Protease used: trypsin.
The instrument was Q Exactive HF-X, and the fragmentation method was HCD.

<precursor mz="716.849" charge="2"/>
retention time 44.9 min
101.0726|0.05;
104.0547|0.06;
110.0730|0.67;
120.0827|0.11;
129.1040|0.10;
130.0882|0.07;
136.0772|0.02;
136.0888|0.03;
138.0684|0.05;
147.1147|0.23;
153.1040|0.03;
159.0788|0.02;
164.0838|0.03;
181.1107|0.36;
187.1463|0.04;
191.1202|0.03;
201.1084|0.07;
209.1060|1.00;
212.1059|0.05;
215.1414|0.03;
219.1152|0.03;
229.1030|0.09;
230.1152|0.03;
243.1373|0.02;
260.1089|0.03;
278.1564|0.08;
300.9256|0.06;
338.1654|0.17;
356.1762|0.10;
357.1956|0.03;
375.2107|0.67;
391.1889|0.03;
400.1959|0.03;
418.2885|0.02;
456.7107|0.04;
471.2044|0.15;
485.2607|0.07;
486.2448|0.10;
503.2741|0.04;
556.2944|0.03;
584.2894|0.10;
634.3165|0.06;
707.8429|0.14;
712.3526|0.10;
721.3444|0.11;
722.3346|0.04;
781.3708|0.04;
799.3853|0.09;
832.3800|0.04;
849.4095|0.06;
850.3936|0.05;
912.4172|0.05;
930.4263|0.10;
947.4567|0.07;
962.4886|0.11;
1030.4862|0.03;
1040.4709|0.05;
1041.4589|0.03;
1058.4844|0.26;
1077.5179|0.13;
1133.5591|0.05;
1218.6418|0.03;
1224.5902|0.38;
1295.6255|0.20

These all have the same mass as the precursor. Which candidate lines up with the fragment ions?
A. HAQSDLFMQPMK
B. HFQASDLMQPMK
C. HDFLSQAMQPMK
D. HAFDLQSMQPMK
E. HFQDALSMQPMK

HAFDLQSMQPMK, listed as D. How many b and y ions does each candidate match? 14 for A, 10 for B, 10 for C, 20 for D and 12 for E.

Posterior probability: 0.99
Peak assignments: Imm-Q 101.0726, Imm-M 104.0547, Imm-H 110.0730, Imm-F 120.0827, y1-18 129.1040, y1-17 130.0882, y1 147.1147, a2 181.1107, AF-28 internal 191.1202, PM-28 internal 201.1084, b2 209.1060, AF internal 219.1152, PM internal 229.1030, MQ internal 260.1089, y2 278.1564, b3-18 338.1654, b3 356.1762, y3 375.2107, b7-18^2 391.1889, b7^2 400.1959, b8-18^2 456.7107, b4 471.2044, y4-18 485.2607, y4-17 486.2448, y4 503.2741, a5 556.2944, b5 584.2894, y5 634.3165, prec-18^2 707.8429, b6 712.3526, y6 721.3444, b7-18 781.3708, b7 799.3853, y7-17 832.3800, y7 849.4095, b8-18 912.4172, b8 930.4263, y8 962.4886, a9 1030.4862, b9-18 1040.4709, b9-17 1041.4589, b9 1058.4844, y9 1077.5179, y10 1224.5902, y11 1295.6255